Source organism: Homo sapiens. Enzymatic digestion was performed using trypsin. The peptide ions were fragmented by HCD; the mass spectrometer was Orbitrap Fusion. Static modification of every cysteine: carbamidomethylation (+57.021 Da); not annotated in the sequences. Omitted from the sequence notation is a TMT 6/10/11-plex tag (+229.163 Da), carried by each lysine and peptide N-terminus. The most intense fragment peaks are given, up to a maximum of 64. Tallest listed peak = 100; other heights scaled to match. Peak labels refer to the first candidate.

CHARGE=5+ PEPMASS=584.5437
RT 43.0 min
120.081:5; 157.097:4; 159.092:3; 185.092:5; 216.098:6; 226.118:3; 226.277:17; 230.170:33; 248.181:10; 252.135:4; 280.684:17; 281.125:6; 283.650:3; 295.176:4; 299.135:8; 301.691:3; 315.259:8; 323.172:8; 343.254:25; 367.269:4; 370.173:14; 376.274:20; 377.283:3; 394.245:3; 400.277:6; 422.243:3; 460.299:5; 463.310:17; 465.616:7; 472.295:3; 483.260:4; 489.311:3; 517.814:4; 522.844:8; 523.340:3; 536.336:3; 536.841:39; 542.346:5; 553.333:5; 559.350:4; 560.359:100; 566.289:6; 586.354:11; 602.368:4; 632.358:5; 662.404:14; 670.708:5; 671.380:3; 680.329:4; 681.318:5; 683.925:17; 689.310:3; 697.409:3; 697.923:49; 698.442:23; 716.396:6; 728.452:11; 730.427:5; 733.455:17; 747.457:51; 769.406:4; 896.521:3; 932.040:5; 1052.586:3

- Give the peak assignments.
  376.274: y1, 463.310: y2, 560.359: y3, 280.684: y3^2+, 728.452: y5, 343.254: b1, 536.841: b6^2+, 662.404: b9^2+, 697.923: b10^2+, 747.457: b11^2+, 896.521: b14^2+, 932.040: b15^2+, 542.346: y3-H2O, 523.340: b3-H2O, 697.409: b5-H2O, 315.259: a1, 730.427: precursor^4+, 157.097: internal PS-CO, 185.092: internal PS, 216.098: internal TN, 226.118: internal PGA, 252.135: internal PPG, 281.125: internal PSN-H2O, 299.135: internal PSN, 323.172: internal PPGA, 370.173: internal PSNA, 230.170: whole tag

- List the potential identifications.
  1) LPTSSKPPGAVPSNALTNPAPSK, 0.99

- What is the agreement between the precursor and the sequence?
  m/z calculated: 584.5442. Resulting error: -0.8 ppm.